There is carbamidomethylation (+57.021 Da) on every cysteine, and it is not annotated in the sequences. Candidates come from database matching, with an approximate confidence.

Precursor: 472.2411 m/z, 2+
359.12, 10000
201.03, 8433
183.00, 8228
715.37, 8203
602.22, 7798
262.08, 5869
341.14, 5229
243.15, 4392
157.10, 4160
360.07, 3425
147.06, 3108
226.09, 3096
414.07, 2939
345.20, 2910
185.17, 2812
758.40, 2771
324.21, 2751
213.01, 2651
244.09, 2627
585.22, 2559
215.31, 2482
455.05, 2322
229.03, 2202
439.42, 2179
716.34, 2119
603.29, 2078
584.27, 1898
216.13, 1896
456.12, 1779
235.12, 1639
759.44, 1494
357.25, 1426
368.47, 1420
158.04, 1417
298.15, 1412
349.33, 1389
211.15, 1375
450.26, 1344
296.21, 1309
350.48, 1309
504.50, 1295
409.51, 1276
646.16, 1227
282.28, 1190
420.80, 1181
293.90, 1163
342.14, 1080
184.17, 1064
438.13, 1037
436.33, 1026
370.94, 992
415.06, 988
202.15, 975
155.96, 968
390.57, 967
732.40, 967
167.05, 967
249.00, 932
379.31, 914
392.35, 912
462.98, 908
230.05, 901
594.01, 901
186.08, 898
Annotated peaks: {"147.06": "y1+", "262.08": "y2+", "359.12": "y3+", "602.22": "y5+", "715.37": "y6+", "229.03": "b2+", "585.22": "b5+", "341.14": "y3-H2O+", "211.15": "b2-H2O+", "324.21": "b3-H2O+", "201.03": "a2+", "360.07": "y3+ iso1", "603.29": "y5+ iso1", "716.34": "y6+ iso1"}
Suggested sequence: EVLENPDK (almost certain, 99%)
Modified residues: none | Elemental formula: C40H66N10O16 | Theoretical neutral mass: 942.4658 Da | Error: +1.9 ppm | Share of listed intensity explained: 43% | Backbone bonds with an ion: 5 of 7 | Protein: Flotillin-like protein FloA (floA, D6GTG3) | Position in protein: 189-196 | Observed mass: 942.468 Da | Order not fixed by the main ion series: E1-V2, E4-N5

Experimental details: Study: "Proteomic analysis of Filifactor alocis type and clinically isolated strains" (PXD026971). Sample species: Filifactor alocis. Conditions of this sample: material: cells; medium: fastidious anaerobe agar; time: 3 days; extract: tryptic digest (PreOmics iST). Peptides were generated by digestion with trypsin. Instrument used: Orbitrap Fusion. Fragmentation used: HCD. The fragment scans are low resolution (about ±0.5 m/z).